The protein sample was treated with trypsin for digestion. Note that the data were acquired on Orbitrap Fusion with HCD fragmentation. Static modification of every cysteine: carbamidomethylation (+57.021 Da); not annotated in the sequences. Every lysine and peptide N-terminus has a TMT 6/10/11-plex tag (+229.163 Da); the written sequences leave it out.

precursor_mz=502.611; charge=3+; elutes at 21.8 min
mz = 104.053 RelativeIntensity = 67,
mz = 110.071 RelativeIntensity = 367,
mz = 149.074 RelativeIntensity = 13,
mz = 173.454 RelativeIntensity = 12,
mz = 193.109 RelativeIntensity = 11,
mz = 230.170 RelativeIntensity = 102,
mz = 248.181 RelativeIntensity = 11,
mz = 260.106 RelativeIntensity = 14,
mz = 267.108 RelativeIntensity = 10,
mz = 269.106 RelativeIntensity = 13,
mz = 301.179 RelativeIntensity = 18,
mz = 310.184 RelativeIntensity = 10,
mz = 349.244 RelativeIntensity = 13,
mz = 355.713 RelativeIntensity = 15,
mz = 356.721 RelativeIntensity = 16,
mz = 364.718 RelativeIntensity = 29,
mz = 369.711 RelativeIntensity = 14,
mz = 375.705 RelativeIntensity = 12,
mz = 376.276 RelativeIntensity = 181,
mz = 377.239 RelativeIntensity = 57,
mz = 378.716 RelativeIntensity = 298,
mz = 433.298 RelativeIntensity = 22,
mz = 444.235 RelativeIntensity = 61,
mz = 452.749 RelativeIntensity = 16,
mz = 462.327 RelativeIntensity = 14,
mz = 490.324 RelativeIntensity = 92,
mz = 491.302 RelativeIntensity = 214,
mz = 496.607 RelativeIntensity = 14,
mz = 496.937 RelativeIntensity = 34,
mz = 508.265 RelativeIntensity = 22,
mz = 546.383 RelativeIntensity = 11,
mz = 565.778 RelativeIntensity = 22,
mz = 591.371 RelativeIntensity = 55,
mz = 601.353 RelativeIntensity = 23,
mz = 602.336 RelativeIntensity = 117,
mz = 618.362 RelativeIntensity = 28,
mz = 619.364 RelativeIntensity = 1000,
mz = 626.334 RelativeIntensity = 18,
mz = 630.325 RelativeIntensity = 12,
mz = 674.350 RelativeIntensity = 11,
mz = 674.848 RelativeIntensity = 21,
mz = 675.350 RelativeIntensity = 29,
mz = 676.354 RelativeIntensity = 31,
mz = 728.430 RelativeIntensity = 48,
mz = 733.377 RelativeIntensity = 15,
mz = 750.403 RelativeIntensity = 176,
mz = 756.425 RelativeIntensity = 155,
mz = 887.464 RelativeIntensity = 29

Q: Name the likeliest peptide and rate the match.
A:
1. FLEHMQDK 99%

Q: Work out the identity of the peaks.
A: y1 at 376.28 | y2 at 491.30 | y3²⁺ at 310.18 | y4 at 750.40 | y4²⁺ at 375.71 | b1 at 377.24 | b2 at 490.32 | b3 at 619.36 | b4 at 756.43 | b4²⁺ at 378.72 | b5 at 887.46 | b5²⁺ at 444.24 | b6²⁺ at 508.27 | b7²⁺ at 565.78 | y3-NH3 at 602.34 | y3-H2O²⁺ at 301.18 | y4-NH3 at 733.38 | b3-H2O at 601.35 | b4-H2O²⁺ at 369.71 | a1 at 349.24 | a2 at 462.33 | a3 at 591.37 | a4 at 728.43 | precursor-H2O³⁺ at 496.61 | precursor-NH3³⁺ at 496.94 | int MQ at 260.11 | int EH at 267.11 | int HM at 269.11 | imm. M at 104.05 | imm. H at 110.07 | intact tag at 230.17

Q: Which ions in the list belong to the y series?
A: y1, y2, y3 and y4.

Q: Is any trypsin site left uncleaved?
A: No missed cleavages.

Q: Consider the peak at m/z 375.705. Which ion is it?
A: m/z 375.705 is assigned as y4²⁺, that is, the last 4 residues (MQDK), charge 2+.

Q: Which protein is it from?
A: Cilia- and flagella- associated protein 210 (CFAP210, Q0VFZ6), residues 272 to 279.